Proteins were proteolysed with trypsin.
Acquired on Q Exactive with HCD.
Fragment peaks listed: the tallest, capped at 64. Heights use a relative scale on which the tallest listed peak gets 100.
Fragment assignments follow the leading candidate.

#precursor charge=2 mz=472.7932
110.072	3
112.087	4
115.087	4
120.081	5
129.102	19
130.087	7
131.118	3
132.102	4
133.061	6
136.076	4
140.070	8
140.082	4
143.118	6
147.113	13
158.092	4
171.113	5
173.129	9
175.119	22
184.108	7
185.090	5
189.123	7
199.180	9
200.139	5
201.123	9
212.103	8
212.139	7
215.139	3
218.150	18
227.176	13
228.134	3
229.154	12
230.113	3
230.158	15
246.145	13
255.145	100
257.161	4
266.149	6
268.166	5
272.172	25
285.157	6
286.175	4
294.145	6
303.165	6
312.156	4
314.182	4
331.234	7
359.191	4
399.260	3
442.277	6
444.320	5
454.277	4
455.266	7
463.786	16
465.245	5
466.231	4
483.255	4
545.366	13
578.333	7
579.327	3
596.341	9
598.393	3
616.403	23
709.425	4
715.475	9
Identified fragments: {"147.11": "y1", "218.15": "y2", "331.23": "y3", "444.32": "y4", "545.37": "y5", "616.40": "y6", "715.48": "y7", "230.11": "b2", "129.10": "y1-H2O", "130.09": "y1-NH3", "200.14": "y2-H2O", "201.12": "y2-NH3", "598.39": "y6-H2O", "212.10": "b2-H2O", "312.16": "b3-NH3", "483.26": "b5-H2O", "596.34": "b6-H2O", "709.43": "b7-H2O", "463.79": "precursor-H2O++", "268.17": "internal-ATL-H2O", "286.18": "internal-ATL", "399.26": "internal-ATLI"}
Best candidate: QTVATLIAK, 99%
Elemental formula: C42H77N11O13
Monoisotopic mass: 943.5702 Da
Precursor mass error: +1.7 ppm
Cleavages seen: 7 of 8
Residues the ladder does not order: Q1-T2